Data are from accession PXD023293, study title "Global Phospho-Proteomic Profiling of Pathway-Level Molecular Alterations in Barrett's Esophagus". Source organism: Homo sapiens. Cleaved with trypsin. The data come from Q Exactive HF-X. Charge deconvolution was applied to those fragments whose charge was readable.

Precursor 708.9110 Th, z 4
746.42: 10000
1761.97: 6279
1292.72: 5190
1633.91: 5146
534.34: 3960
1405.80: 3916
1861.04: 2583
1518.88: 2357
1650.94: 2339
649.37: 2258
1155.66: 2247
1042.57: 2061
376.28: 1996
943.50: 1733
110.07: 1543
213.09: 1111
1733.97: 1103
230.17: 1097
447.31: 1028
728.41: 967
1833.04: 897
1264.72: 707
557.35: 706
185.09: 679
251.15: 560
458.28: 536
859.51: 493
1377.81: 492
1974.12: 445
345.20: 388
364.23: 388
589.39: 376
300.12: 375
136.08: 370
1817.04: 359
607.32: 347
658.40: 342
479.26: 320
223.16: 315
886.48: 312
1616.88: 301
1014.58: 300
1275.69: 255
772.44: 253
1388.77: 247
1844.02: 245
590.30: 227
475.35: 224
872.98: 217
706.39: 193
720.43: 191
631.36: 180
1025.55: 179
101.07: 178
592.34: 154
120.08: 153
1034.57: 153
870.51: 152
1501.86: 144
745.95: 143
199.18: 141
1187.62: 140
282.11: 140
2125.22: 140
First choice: (tmt)-DIVTNNGVIHLIDQVLIPDSAK(tmt)
Assignment confidence: 99%
PTMs: a TMT 6/10/11-plex tag on the N-terminus and a TMT 6/10/11-plex tag on K22
Calculated monoisotopic mass: 2831.6162 Da
Intensity explained: 92%
Protein: Periostin (POSTN, Q15063)
Location: 350-371
Neutral mass: 2831.615 Da
Fragment annotation: y5 at 746.42, b14 at 1761.97, b10 at 1292.72, b13 at 1633.91, y3 at 534.34, b11 at 1405.80, b15 at 1861.04, b12 at 1518.88, y4 at 649.37, b9 at 1155.66, b8 at 1042.57, y1 at 376.28, b7 at 943.50, H immonium at 110.07, PD internal at 213.09, a14 at 1733.97, cleaved tag at 230.17, y2 at 447.31, y5-H2O at 728.41, a15 at 1833.04, a10 at 1264.72, b3 at 557.35, PD-CO internal at 185.09, IH internal at 251.15, b2 at 458.28, y6 at 859.51, a11 at 1377.81, b16 at 1974.12, b1 at 345.20, IHL internal at 364.23, PDS internal at 300.12, b4 at 658.40, HLID internal at 479.26, IH-CO internal at 223.16, b6 at 886.48, b13-NH3 at 1616.88, a8 at 1014.58, b10-NH3 at 1275.69, b5 at 772.44, b11-NH3 at 1388.77, b15-NH3 at 1844.02, b14-NH3^2 at 872.98, y4-H2O at 631.36, b8-NH3 at 1025.55, Q immonium at 101.07, b12-NH3 at 1501.86, PDS-H2O internal at 282.11